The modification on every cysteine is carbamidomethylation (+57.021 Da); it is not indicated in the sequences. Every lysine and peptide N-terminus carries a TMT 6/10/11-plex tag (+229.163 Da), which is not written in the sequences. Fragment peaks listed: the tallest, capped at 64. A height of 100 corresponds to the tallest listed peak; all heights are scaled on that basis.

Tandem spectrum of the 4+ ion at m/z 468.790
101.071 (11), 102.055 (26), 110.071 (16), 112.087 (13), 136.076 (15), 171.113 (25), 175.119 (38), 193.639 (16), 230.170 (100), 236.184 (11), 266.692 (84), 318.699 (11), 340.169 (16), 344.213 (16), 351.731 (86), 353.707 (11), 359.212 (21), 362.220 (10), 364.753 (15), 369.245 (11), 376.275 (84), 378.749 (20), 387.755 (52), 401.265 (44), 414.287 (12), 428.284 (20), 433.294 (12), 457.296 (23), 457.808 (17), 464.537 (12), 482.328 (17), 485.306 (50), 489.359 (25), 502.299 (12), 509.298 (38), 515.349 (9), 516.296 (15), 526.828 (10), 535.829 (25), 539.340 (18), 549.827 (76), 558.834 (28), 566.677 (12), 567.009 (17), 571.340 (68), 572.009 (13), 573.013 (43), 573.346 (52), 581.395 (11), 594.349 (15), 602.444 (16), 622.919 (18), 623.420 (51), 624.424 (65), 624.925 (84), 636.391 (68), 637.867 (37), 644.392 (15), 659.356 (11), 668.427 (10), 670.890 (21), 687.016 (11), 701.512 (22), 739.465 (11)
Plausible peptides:
#1 RLVSAVNEIEKR	0.99
PTMs: only the fixed ones; Chemical formula: C76[13C]8H148N22[15N]2O23; Calculated mass: 1871.1358 Da; Matched intensity: 41%
Assigned peaks:
101.071 11 ?
102.055 26 imm E
110.071 16 ?
112.087 13 imm R-NH3
136.076 15 ?
171.113 25 ?
175.119 38 y1
193.639 16 b1++
230.170 100 whole tag
236.184 11 ?
266.692 84 y2++
318.699 11 ?
340.169 16 ?
344.213 16 ?
351.731 86 ?
353.707 11 ?
359.212 21 ?
362.220 10 ?
364.753 15 ?
369.245 11 ?
376.275 84 ?
378.749 20 b5++
387.755 52 y4++
401.265 44 ?
414.287 12 ?
428.284 20 b6++
433.294 12 ?
457.296 23 ?
457.808 17 ?
464.537 12 parent-NH3++++
482.328 17 b2-NH3
485.306 50 b7++
489.359 25 ?
502.299 12 ?
509.298 38 y6++
515.349 9 y2-NH3
516.296 15 ?
526.828 10 ?
535.829 25 ?
539.340 18 ?
549.827 76 b8++
558.834 28 y7++
566.677 12 b11+++
567.009 17 b11+++ isotope
571.340 68 ?
572.009 13 ?
573.013 43 ?
573.346 52 ?
581.395 11 b3-NH3
594.349 15 y8++
602.444 16 ?
622.919 18 ?
623.420 51 ?
624.424 65 ?
624.925 84 ?
636.391 68 ?
637.867 37 y9++
644.392 15 y3-NH3
659.356 11 ?
668.427 10 b4-NH3
670.890 21 b10++
687.016 11 ?
701.512 22 ?
739.465 11 b5-NH3

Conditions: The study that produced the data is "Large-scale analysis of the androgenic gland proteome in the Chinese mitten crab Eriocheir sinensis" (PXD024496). This one is from Eriocheir sinensis. The enzyme used for digestion was trypsin. For these measurements the instrument was Q Exactive HF and fragmentation was done by HCD.